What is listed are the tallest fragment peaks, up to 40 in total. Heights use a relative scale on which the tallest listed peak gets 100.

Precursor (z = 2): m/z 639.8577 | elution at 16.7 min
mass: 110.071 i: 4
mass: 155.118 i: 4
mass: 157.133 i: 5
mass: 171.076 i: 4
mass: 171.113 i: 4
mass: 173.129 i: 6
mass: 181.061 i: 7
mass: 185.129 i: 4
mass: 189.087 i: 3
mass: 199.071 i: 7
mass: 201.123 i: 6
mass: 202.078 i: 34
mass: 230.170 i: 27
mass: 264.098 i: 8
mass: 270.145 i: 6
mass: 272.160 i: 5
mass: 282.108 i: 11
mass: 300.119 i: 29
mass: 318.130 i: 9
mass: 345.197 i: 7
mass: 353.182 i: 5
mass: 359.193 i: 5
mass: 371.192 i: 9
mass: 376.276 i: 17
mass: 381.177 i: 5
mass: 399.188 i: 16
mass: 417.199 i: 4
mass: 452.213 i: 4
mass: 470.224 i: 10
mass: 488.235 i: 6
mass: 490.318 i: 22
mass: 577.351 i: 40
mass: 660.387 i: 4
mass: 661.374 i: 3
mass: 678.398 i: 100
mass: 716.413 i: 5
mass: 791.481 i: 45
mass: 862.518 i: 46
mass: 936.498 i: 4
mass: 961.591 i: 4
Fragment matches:
157.133	AI-CO internal
171.113	VA internal
173.129	TV-CO internal
185.129	AI internal
189.087	a2
199.071	b2-H2O
201.123	TV internal
230.170	tag ion
272.160	TVA internal
300.119	b3-H2O
318.130	b3
359.193	STVA internal
376.276	y1
399.188	b4-H2O
417.199	b4
470.224	b5-H2O
488.235	b5
490.318	y2
577.351	y3
660.387	y4-H2O
661.374	y4-NH3
678.398	y4
791.481	y5
862.518	y6
961.591	y7
Peptide matches:
- ESTVAITSNK[+229.1629], probability 99%
Modifications: a TMT 6/10/11-plex tag on K10
Elemental formula: C51[13C]4H96N13[15N]O20
Theoretical neutral mass: 1277.7030 Da
Matched intensity: 79%
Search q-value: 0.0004
Precursor neutral mass: 1277.701 Da
Order taken from the database: E1-T3

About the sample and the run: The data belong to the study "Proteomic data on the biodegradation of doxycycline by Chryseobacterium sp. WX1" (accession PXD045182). The material is from Chryseobacterium sp. P567. The sample: strain: WX1; material: cells; time: 24 h; medium: doxycycline degradation medium. The proteins were cleaved with trypsin. The fragmentation method was HCD, and the measurements were made on Orbitrap Exploris 480.